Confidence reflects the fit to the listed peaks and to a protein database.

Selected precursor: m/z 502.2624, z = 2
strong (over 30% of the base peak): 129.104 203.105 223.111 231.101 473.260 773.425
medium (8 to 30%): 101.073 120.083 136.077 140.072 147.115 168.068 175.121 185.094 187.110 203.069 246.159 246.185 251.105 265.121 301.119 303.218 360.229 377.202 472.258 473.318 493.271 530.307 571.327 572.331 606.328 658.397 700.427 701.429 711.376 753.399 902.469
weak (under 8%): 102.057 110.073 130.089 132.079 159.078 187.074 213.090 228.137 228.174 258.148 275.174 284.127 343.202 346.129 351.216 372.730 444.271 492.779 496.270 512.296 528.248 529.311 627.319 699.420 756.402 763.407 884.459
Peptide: TEDGQLNVK, probability 0.99
PTMs: none | Chemical formula: C41H70N12O17 | Calculated mass: 1002.4982 Da | Share of listed intensity explained: 45% | Backbone bonds with an ion: 7 of 8 | Residues whose order the peaks leave open: G4-Q5
Annotated peaks: {"101.073": "imm(Q)", "102.057": "imm(E)", "129.104": "y1-H2O", "130.089": "y1-NH3", "147.115": "y1", "203.105": "a2", "213.090": "b2-H2O", "228.174": "y2-H2O", "231.101": "b2", "246.185": "y2", "301.119": "int. DGQ", "343.202": "y3-NH3", "346.129": "b3", "360.229": "y3", "473.318": "y4", "658.397": "y6", "756.402": "y7-NH3", "773.425": "y7", "884.459": "y8-H2O", "902.469": "y8"}

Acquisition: The sample: material: bacterial cells; medium: meat simulation medium; time: exponential growth phase. Peptides were produced with trypsin as the protease. The instrument in this experiment was Q Exactive HF-X; ions were fragmented by HCD.